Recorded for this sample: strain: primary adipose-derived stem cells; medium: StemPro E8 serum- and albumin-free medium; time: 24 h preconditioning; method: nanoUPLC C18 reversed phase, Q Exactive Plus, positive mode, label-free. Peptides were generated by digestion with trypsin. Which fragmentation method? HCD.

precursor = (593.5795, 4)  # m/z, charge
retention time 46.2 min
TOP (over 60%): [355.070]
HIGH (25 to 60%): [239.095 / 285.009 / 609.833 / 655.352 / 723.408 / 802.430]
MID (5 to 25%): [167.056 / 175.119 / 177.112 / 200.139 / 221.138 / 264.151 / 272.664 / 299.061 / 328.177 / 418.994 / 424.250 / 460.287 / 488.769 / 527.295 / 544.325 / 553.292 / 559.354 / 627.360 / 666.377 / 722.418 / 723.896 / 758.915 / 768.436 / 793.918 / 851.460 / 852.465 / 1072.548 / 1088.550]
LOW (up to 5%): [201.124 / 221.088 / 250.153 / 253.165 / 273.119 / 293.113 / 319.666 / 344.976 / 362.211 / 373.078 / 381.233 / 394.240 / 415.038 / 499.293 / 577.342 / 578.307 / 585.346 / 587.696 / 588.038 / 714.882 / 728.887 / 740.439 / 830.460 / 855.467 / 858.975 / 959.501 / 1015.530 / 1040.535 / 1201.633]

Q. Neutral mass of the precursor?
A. The calculation (m/z − 1.00728) × 4 returns 2370.289 Da.

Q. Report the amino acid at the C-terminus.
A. Residue: arginine (R).

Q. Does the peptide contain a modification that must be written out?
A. No modification to report.

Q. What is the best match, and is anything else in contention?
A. IREQQLSANIIEELRQFQR
Estimated confidence: 90%
Not ruled out: none

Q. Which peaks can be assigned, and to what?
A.
* 175.119 = y1
* 201.124 = internal-LS
* 253.165 = b2-NH3
* 264.151 = b4²⁺
* 273.119 = internal-SAN
* 319.666 = b5-NH3²⁺
* 328.177 = b5²⁺
* 424.250 = y6²⁺
* 488.769 = y7²⁺
* 527.295 = b4
* 553.292 = y8²⁺
* 578.307 = y4
* 609.833 = y9²⁺
* 627.360 = a5
* 655.352 = b5
* 666.377 = y10²⁺
* 714.882 = y11-NH3²⁺
* 740.439 = a6
* 758.915 = y12²⁺
* 768.436 = b6
* 793.918 = y13-NH3²⁺
* 802.430 = y13²⁺
* 830.460 = y6-NH3
* 855.467 = b7
* 858.975 = y14²⁺
* 959.501 = y7-NH3
* 1088.550 = y8-NH3
* 1201.633 = y9-NH3